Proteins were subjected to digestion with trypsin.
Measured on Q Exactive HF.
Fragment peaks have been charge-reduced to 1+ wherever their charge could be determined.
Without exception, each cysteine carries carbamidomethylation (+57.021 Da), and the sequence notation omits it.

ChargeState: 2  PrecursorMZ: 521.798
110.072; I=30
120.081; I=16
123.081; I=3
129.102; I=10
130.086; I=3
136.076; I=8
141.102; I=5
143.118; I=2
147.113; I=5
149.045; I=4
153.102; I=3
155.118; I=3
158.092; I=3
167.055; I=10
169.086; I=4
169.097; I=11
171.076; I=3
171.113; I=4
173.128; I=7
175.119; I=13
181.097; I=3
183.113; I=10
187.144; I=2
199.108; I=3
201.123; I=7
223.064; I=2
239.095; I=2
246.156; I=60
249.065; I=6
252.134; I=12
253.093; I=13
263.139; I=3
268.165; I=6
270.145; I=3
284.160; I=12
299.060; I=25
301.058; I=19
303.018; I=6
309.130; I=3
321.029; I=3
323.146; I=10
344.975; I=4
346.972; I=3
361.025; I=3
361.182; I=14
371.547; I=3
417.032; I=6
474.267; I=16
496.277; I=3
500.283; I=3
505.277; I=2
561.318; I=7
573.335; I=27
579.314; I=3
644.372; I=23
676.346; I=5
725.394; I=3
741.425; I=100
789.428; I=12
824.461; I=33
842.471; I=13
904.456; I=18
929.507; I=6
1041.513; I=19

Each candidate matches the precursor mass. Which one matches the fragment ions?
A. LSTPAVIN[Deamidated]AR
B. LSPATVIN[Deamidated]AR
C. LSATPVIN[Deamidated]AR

The answer is A, LSTPAVIN[Deamidated]AR. Matched fragment ions of the b and y series: 10 for A, 8 for B and 8 for C.

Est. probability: 0.99
Peak labels: 741.425 = y(7); 246.156 = y(2); 824.461 = y(8)-H2O; 573.335 = y(5); 644.372 = y(6); 474.267 = y(4); 361.182 = y(3); 842.471 = y(8); 175.119 = y(1); 284.160 = b(3)-H2O; 252.134 = int TPA-H2O; 169.097 = int PA; 183.113 = b(2)-H2O; 201.123 = b(2); 173.128 = a(2); 268.165 = int PAV; 929.507 = y(9); 141.102 = int PA-CO; 171.113 = int AV; 181.097 = int TP-H2O; 199.108 = int TP; 270.145 = int TPA; 496.277 = int PAVIN[Deamidated]; 158.092 = y(1)-NH3; 143.118 = int AV-CO